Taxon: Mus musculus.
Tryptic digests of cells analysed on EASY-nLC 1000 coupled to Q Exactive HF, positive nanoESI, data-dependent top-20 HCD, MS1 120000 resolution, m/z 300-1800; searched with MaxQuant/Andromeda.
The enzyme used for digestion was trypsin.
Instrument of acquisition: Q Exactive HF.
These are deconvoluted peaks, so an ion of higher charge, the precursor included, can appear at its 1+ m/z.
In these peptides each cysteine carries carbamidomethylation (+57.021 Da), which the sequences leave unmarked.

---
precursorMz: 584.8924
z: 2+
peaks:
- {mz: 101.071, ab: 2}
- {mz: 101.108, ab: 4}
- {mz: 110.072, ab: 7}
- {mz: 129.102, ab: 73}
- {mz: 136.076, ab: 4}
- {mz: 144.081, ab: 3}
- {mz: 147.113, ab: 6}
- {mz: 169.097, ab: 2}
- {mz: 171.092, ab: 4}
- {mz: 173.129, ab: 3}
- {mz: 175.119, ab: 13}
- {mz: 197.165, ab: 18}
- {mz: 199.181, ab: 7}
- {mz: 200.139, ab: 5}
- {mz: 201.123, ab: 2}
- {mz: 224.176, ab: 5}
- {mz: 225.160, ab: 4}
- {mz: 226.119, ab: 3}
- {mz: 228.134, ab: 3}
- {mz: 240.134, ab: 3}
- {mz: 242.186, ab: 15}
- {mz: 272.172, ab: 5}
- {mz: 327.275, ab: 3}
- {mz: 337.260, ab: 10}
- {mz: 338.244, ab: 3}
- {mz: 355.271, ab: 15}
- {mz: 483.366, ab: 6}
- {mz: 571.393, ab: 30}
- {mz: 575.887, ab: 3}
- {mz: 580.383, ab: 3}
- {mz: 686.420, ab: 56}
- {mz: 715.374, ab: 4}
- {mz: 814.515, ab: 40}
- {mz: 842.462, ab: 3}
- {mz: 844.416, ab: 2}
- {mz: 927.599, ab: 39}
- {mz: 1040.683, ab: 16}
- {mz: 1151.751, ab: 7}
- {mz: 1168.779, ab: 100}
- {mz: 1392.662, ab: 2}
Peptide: KLIKDGLIIR 0.99
PTMs: none
Calculated mass: 1167.7703 Da
Mass error: -0.1 ppm
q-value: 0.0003
Protein match: Large ribosomal subunit protein eL19 (Rpl19, P84099)
Residues: 43-52
Observed mass: 1167.770 Da
Assignments:
175.119	y1
571.393	y5
686.420	y6
814.515	y7
927.599	y8
1040.683	y9
242.186	b2
355.271	b3
483.366	b4
224.176	b2-H2O
225.160	b2-NH3
337.260	b3-H2O
338.244	b3-NH3
580.383	b5-H2O
101.108	a1
327.275	a3
575.887	p-H2O++
1168.779	p